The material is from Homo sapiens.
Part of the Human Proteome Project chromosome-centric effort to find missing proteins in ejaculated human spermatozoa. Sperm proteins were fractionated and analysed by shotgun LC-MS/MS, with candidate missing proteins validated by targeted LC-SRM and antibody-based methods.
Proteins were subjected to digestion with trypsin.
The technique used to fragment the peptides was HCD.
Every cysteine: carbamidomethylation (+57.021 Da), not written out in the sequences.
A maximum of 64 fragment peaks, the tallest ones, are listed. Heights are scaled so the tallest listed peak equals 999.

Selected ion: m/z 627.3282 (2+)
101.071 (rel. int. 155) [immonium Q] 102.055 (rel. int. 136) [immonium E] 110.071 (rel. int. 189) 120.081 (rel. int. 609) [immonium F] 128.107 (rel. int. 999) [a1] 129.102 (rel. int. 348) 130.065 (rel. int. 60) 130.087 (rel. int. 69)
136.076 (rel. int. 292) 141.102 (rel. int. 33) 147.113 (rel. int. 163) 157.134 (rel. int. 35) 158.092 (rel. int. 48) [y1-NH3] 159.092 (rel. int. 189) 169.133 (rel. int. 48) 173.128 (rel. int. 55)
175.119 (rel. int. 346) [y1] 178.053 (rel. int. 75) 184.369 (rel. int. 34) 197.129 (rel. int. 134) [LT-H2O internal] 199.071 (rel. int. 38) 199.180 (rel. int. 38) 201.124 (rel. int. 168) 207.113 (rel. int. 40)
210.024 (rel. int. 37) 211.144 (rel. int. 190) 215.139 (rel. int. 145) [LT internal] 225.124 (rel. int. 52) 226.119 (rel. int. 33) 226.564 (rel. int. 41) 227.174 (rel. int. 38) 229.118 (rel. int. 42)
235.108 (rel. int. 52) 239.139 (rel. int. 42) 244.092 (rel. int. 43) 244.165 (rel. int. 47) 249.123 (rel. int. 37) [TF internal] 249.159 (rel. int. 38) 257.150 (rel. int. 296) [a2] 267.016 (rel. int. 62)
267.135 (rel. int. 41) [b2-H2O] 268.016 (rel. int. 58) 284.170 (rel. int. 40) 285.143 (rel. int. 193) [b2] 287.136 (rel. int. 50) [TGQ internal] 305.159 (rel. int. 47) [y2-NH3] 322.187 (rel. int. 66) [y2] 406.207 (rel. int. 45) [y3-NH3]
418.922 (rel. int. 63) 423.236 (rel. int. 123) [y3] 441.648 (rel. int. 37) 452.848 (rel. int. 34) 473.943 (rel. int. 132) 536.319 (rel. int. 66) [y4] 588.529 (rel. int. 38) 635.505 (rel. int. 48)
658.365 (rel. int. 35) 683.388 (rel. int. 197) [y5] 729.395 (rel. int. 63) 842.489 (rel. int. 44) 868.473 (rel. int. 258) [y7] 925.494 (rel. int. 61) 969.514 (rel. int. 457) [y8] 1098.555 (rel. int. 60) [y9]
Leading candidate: (ac)-LETGQFLTFR - 99%
Mods: acetylation on the N-terminus; Elemental formula: C58H88N14O17; Calculated monoisotopic mass: 1252.6452 Da; Precursor mass error: -2.7 ppm; Bond coverage: 8 of 9; Protein: Ubiquitin-like modifier-activating enzyme 6 (UBA6, A0AVT1); Position in protein: 239-248; Protein's organism: Homo sapiens; Residues whose order the peaks leave open: G4-Q5